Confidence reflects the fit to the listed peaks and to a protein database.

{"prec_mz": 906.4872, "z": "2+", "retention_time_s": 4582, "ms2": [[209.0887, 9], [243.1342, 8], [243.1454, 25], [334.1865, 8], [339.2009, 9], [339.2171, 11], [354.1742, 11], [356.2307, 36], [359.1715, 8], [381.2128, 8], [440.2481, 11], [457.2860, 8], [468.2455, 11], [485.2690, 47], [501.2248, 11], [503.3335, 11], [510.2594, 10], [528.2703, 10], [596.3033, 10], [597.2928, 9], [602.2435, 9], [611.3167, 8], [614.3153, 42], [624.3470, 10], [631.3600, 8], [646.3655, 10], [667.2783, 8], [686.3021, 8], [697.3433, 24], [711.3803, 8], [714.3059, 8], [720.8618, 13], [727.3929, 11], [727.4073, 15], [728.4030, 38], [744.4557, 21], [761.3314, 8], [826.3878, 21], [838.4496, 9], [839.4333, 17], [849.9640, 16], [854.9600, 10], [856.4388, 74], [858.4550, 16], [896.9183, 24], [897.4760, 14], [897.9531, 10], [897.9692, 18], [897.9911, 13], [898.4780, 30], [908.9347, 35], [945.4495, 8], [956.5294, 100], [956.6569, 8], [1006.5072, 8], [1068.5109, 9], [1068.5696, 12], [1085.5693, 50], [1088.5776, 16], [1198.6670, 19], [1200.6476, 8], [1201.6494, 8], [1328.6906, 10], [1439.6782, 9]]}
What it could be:
  NKLEELEPDIEEILK - 0.99
Mods: none
Elemental formula: C80H134N18O29
Mass error: +1.9 ppm
Intensity explained: 54%
Source protein: RNA helicase (EDS130_LOCUS19975, A0A814P4K6)
Location: 556-570
Observed mass: 1810.960 Da
Fragment assignments:
- 243.13: int. LE
- 243.15: b2
- 339.20: b3-NH3
- 356.23: b3
- 468.25: b4-NH3
- 485.27: b4
- 596.30: b5-H2O
- 597.29: b5-NH3
- 614.32: b5
- 631.36: y5
- 697.34: int. PDIEEI
- 727.39: b6
- 744.46: y6
- 856.44: b7
- 897.48: precursor-H2O++
- 897.97: precursor-NH3++
- 898.48: precursor-NH3++ 13C
- 956.53: y8
- 1068.51: b9
- 1085.57: y9
- 1198.67: y10
- 1439.68: b12

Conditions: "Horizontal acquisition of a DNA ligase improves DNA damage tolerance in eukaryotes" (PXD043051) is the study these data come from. The origin of the sample is Adineta vaga. Experimental condition: material: whole animal soluble protein extract. The peptides result from digestion with trypsin. Measurements were performed with timsTOF Pro as the instrument.